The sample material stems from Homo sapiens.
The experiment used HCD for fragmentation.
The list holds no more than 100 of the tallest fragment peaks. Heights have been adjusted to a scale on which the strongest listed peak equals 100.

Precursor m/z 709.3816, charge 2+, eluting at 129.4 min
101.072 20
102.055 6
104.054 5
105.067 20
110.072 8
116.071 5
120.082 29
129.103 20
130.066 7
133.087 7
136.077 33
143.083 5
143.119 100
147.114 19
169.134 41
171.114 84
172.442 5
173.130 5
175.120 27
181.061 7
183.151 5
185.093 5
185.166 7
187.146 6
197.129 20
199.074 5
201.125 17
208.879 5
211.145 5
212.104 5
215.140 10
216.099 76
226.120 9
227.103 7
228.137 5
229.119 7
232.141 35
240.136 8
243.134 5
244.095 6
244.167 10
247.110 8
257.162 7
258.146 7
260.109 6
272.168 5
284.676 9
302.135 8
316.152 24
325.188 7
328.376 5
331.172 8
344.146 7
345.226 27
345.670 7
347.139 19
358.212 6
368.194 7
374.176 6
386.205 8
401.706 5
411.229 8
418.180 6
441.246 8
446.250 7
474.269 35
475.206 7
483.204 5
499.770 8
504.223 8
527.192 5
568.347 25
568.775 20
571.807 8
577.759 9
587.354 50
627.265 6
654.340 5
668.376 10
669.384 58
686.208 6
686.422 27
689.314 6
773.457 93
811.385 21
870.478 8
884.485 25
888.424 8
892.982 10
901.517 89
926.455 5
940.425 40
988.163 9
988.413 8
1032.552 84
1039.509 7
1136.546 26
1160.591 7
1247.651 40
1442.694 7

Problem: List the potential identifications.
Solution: AVSQMQSVIELGR [0.99]

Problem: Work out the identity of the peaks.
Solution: {"101.072": "imm(Q)", "102.055": "imm(E)", "104.054": "imm(M)", "143.119": "a2", "171.114": "b2", "175.120": "y1", "215.140": "internal IE-CO", "216.099": "internal SQ", "232.141": "y2", "240.136": "b3-H2O", "243.134": "internal IE", "258.146": "b3", "260.109": "internal QM", "345.226": "y3", "347.139": "internal SQM", "358.212": "a4", "368.194": "b4-H2O", "386.205": "b4", "474.269": "y4", "571.807": "y10-H2O 2+", "587.354": "y5", "686.422": "y6", "773.457": "y7", "884.485": "y8-NH3", "901.517": "y8", "1032.552": "y9", "1247.651": "y11"}

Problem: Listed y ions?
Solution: y1, y2, y3, y4, y5, y6, y7, y8, y9 and y11.